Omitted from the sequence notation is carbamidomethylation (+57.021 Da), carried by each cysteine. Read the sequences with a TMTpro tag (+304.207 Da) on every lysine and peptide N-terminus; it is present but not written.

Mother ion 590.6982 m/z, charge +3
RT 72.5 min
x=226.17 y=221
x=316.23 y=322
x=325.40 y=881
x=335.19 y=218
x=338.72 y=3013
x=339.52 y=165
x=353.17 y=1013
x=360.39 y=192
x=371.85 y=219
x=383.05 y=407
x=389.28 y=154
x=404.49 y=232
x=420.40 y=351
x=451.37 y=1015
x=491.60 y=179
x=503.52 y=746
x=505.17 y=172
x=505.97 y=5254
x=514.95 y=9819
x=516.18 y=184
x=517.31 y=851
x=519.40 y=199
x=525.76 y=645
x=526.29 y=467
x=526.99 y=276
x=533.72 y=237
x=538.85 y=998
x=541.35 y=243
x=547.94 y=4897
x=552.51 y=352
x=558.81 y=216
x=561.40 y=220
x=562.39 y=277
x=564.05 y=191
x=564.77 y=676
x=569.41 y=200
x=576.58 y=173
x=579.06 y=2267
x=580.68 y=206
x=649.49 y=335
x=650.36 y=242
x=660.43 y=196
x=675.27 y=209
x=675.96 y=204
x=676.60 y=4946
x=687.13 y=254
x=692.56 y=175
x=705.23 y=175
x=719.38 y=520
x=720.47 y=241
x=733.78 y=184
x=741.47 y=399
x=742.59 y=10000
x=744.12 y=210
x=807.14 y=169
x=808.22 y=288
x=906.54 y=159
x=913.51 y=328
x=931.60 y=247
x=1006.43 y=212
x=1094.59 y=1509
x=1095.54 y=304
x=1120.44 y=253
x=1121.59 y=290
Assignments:
| m/z | ion |
|---|---|
| 226.17 | y1++ |
| 338.72 | y3++ |
| 420.40 | b5++ |
| 451.37 | y1+ |
| 505.97 | y7-H2O++ |
| 514.95 | y7++ |
| 517.31 | b2+ |
| 538.85 | b8-H2O++ |
| 547.94 | b8++ |
| 561.40 | y2-H2O+ |
| 562.39 | y2-NH3+ |
| 579.06 | y8++ |
| 676.60 | y3+ |
| 742.59 | b4+ |
| 931.60 | y6+ |
| 1094.59 | b8+ |
| 1095.54 | b8+ 13C |
Best candidate: VLPQPPGTPQK
Probability: 99%
Not ruled out: none
Modifications: only the fixed ones
Precursor error: +1.8 ppm
Share of listed intensity explained: 76%
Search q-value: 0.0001
Protein match: Cyclic nucleotide-gated channel beta-1 (Cngb1, E1AZ71)
Organism: Mus musculus
Residues the ladder does not order: V1-L2, P6-T8, P9-Q10

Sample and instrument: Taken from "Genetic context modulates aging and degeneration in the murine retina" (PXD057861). Derived from Mus musculus. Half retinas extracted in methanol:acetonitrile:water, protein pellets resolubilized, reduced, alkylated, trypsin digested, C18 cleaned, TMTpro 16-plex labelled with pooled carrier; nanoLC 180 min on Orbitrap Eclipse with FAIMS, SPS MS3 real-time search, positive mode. The sample: material: retina; mixed conditions: nine mouse strains at 4, 12 and 18 months, both sexes, plus pooled carrier channel. Protein cleavage by trypsin. These are CID spectra acquired on Orbitrap Eclipse. Expect fragment mass errors of up to 0.5 m/z.